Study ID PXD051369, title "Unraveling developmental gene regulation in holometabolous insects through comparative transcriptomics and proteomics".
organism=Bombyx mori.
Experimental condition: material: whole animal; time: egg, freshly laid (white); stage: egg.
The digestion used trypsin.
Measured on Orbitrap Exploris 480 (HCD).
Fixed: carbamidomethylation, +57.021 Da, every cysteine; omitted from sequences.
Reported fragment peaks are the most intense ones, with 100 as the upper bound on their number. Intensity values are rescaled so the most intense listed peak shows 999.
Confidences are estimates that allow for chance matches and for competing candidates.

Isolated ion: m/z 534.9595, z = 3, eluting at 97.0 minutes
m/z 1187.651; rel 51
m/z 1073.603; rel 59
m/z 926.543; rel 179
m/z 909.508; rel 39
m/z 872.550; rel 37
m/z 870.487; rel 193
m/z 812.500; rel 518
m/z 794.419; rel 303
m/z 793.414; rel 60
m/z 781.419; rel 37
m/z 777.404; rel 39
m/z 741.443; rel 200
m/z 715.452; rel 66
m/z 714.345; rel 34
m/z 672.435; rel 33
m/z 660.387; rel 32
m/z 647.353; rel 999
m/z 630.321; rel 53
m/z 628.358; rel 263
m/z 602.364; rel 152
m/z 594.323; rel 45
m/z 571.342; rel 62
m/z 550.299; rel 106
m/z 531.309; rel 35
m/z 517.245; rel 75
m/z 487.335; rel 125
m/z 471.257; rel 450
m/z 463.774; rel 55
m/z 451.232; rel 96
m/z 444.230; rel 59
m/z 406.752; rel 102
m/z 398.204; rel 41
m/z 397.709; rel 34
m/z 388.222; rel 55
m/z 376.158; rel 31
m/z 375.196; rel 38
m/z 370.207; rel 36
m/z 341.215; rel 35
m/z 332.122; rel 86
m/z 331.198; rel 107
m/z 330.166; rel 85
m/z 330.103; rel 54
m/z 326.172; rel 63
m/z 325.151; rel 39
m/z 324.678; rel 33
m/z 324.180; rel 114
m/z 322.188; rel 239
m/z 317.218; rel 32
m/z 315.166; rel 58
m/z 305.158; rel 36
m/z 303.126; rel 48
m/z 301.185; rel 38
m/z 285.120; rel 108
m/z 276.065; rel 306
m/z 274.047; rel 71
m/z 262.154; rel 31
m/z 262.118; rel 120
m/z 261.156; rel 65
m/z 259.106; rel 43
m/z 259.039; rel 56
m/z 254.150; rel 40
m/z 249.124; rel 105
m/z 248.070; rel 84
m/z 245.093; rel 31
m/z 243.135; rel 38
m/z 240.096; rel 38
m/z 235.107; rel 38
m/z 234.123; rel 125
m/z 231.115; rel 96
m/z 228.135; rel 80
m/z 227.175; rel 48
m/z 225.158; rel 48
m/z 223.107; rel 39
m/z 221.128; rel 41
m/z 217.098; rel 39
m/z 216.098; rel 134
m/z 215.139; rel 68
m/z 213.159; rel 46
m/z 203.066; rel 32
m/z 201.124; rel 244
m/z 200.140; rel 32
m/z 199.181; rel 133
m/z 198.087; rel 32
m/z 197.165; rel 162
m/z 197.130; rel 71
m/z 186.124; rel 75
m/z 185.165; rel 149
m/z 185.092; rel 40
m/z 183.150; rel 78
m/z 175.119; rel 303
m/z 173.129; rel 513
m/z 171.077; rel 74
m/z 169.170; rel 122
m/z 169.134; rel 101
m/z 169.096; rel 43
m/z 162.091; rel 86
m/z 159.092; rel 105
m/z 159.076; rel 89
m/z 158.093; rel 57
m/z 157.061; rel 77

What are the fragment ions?
175.119 = y1 +R, 487.335 = y4 +ALK, 602.364 = y5 +D, 715.452 = y6 +L, 812.500 = y7 +P, 406.752 = y7++, 926.543 = y8 +N, 463.774 = y8++, 1073.603 = y9 +F, 1187.651 = y10 +N, 594.323 = y10++, 216.098 = b3 +SGA, 303.126 = b4 +S, 158.093 = y1-NH3, 200.140 = y3-NH3++, 909.508 = y8-NH3, 198.087 = b3-H2O, 285.120 = b4-H2O, 398.204 = b5-H2O, 315.166 = internal SIN, 326.172 = internal PLD

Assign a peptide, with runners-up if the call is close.
SGASINFNPLDALKR
Reliability: very strong

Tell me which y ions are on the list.
y1, y4, y5, y6, y7, y8, y9 and y10.

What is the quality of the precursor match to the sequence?
The error is +2.6 ppm relative to the theoretical m/z of 534.9581.

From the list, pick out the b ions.
b3 and b4.